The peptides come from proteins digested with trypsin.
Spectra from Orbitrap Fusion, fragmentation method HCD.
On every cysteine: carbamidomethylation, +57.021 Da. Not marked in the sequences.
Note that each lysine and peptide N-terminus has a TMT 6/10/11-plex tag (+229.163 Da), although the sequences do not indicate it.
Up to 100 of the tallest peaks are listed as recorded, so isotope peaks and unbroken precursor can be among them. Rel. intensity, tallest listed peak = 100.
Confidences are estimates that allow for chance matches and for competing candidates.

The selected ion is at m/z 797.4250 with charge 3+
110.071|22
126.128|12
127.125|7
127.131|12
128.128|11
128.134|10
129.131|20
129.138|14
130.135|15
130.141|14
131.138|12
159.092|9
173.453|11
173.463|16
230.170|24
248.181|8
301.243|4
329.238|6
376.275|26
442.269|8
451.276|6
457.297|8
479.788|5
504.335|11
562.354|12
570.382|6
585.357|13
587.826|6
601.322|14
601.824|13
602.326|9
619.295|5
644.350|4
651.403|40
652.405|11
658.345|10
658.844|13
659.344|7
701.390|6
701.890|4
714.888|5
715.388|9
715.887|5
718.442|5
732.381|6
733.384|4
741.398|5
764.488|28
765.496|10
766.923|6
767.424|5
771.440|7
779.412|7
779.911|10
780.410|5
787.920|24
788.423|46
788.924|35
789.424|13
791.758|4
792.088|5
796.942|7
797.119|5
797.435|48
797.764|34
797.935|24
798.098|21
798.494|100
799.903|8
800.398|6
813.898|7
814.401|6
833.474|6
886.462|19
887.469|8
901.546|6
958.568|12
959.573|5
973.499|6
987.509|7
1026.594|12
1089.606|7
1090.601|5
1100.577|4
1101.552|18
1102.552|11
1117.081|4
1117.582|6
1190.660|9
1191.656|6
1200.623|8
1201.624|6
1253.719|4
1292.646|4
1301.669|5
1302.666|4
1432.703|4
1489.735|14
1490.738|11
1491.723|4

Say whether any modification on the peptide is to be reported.
Nope.

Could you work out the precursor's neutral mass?
The m/z less the proton mass (1.00728), all multiplied by 3, is 2389.253 Da.

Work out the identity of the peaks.
110.071 immonium H
126.128 tag reporter
127.125 tag reporter
127.131 tag reporter
128.128 tag reporter
128.134 tag reporter
129.131 tag reporter
129.138 tag reporter
130.135 tag reporter
130.141 tag reporter
131.138 tag reporter
159.092 immonium W
230.170 cleaved tag
301.243 a1
329.238 b1
376.275 y1
451.276 y5^2+
457.297 b2
479.788 y6^2+
504.335 y2
585.357 b3
651.403 y3
652.405 y3 13C
764.488 y4
765.496 y4 13C
771.440 b4
813.898 b12^2+
814.401 b12^2+ 13C
886.462 b5
887.469 b5 13C
901.546 y5
958.568 y6
959.573 y6 13C
973.499 b6
1089.606 y7
1090.601 y7 13C
1101.552 b7
1102.552 b7 13C
1190.660 y8
1191.656 y8 13C
1200.623 b8
1201.624 b8 13C
1301.669 b9
1302.666 b9 13C
1432.703 b10
1489.735 b11
1490.738 b11 13C

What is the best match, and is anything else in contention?
VQQWDSQVTMGHLFQK (secure)

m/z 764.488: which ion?
Ion: y4. m/z: 764.488. Corresponds to the last 4 residues (LFQK), charge 1+.